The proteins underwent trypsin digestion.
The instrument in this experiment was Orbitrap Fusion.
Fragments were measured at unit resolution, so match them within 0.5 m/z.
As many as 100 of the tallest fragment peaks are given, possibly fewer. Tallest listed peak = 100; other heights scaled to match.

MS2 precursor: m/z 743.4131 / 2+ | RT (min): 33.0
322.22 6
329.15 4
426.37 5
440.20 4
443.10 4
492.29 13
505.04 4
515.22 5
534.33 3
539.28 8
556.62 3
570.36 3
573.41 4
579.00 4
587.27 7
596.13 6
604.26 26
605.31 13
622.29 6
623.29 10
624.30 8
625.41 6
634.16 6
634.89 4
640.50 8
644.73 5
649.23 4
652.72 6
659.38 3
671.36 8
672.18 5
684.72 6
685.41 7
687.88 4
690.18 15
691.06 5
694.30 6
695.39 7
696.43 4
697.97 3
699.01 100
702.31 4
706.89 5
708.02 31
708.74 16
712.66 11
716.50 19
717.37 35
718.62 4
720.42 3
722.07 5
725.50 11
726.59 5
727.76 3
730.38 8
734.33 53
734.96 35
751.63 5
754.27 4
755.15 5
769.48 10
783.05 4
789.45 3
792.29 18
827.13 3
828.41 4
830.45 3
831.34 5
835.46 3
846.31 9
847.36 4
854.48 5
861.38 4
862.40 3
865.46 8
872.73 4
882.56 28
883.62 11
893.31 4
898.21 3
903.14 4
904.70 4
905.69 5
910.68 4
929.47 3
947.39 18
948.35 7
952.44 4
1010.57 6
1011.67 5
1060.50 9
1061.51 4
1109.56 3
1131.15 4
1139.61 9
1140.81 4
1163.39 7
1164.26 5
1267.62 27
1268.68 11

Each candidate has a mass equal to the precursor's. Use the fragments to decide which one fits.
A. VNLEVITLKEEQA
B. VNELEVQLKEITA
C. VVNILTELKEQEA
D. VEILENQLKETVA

Chosen: C (VVNILTELKEQEA). b and y ions with a match: 11 for A, 3 for B, 19 for C and 5 for D.

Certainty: almost certain, 99%
Annotated peaks:
604.26 → y5
717.37 → y6 +L
846.31 → y7 +E
947.39 → y8 +T
1060.50 → y9 +L
539.28 → b5
640.50 → b6 +T
769.48 → b7 +E
882.56 → b8 +L
1010.57 → b9 +K
1139.61 → b10 +E
1267.62 → b11 +Q
699.01 → b12^2 +E
828.41 → y7-H2O
929.47 → y8-H2O
622.29 → b6-H2O
623.29 → b6-NH3
865.46 → b8-NH3
734.33 → precursor-H2O^2
605.31 → y5+i
847.36 → y7+i
883.62 → b8+i
948.35 → y8+i
1061.51 → y9+i
1268.68 → b11+i